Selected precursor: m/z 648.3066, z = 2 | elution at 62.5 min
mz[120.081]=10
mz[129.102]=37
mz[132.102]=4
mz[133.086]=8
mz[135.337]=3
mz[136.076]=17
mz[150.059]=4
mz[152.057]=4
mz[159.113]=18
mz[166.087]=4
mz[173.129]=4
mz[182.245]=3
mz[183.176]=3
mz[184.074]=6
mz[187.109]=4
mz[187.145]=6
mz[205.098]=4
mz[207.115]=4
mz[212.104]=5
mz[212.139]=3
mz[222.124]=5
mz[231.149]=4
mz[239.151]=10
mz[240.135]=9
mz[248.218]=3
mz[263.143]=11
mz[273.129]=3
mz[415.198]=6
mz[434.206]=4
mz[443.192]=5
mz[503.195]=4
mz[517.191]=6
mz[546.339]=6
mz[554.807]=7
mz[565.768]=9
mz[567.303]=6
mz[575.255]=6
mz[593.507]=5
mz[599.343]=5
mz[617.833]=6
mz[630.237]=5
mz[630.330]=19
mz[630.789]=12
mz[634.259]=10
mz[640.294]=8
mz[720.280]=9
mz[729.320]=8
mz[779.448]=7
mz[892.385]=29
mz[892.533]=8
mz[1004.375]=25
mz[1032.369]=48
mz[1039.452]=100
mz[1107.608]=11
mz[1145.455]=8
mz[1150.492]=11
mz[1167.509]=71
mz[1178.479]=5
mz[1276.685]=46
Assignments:
ion	m/z
y1	166.09
y5	729.32
y6	892.39
y7	1039.45
y8	1167.51
b8++	565.77
y8-NH3	1150.49
y8-H2O++	575.26
b2-H2O	239.15
b2-NH3	240.14
Imm-F	120.08
Imm-Y	136.08
Leading candidate: KQFYYRDEF [0.99]
Modifications: none | Molecular formula: C62H82N14O17 | Monoisotopic mass: 1294.5982 Da | Precursor error: +0.3 ppm | Matched intensity: 40% | Bond coverage: 5 of 8 | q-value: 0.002 | Taxon: Homo sapiens | Order not fixed by the main ion series: Y5-E8

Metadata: Derived from Homo sapiens. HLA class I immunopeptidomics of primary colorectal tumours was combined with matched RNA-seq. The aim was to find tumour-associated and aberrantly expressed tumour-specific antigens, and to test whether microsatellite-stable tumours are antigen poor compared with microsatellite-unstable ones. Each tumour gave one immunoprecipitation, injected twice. Take into account that no protease digestion was applied to these peptides. The mass spectrometer was Orbitrap Ascend.